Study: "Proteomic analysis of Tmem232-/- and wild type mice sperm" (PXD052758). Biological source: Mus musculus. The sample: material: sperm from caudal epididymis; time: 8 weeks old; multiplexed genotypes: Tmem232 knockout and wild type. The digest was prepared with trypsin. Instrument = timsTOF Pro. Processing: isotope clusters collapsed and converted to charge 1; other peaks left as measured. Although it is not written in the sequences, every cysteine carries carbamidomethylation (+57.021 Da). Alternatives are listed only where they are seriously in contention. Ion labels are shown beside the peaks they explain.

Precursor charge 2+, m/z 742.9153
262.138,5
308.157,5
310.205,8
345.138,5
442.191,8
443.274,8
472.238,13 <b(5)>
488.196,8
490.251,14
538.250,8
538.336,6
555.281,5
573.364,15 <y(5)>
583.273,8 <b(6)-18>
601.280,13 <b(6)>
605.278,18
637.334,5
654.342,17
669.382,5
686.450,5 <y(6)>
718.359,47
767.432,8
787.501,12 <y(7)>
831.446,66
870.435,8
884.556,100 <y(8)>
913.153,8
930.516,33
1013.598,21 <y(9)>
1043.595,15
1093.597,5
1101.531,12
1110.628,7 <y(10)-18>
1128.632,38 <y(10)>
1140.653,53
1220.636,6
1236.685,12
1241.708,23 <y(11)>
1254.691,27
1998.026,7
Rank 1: SGVLDEPTIATILR [confident]
Elemental formula: C65H113N17O22; Precursor error: -5.8 ppm